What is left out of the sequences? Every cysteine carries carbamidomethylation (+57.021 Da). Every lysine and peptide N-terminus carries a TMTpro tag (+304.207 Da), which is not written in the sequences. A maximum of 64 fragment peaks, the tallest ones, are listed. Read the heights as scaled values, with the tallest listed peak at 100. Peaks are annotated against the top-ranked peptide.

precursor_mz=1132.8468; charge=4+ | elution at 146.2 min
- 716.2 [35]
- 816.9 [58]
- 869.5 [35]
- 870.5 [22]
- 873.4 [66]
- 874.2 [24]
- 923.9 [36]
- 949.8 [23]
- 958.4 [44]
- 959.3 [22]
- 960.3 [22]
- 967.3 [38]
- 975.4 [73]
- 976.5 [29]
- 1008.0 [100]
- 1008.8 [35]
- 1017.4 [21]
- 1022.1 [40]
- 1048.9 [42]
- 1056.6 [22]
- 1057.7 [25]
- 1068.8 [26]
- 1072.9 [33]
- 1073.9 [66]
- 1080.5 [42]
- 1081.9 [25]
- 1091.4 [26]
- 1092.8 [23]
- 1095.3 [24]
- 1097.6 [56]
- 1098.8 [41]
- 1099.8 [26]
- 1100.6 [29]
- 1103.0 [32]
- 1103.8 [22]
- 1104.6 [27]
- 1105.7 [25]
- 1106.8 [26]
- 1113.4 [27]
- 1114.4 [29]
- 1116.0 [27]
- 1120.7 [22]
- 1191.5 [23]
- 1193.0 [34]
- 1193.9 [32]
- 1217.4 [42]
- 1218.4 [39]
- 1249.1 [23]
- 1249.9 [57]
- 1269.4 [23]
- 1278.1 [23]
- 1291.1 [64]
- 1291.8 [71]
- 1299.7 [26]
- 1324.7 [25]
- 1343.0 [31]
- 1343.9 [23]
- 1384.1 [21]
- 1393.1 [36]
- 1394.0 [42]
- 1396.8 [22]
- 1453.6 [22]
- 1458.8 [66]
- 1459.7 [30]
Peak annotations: 869.5: y8, 1097.6: y10 +LD, 1324.7: y12 +NI, 975.4: y18^2+, 1048.9: y19^2+ +F, 1193.0: y21^2+ +CQ, 1249.1: y22^2+ +L, 1393.1: y25^2+ +TSV, 1068.8: b4, 716.2: b7^2+ +QYA, 1217.4: b16^2+, 1291.1: b17^2+ +F, 1343.0: b31^3+, 870.5: y8 isotope, 1098.8: y10 isotope
Putative peptide: KEMAQYASNITSVLCQFPSQQIANILDSHAATLNR (90%)
Chemical formula: C184[13C]14H321N51[15N]4O61S2 | Mass error: +1.8 ppm | Backbone bonds with an ion: 11 of 34 | Protein match: Acetyl-CoA carboxylase 1 (ACACA, Q13085) | Taxon: Homo sapiens

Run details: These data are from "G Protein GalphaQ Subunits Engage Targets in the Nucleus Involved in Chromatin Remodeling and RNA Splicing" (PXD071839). The sample was sourced from Homo sapiens. Experimental condition: strain: HEK293A; material: cells; extract: streptavidin pulldown of biotinylated proteins; multiplexed conditions: Galphaq(Q209L)-TurboID, Galphaq(wild type)-TurboID, TurboID-CaaX control. Protein digestion was performed with trypsin. Acquisition: CID on Orbitrap Fusion. MS2 resolution: low (0.5 m/z tolerance).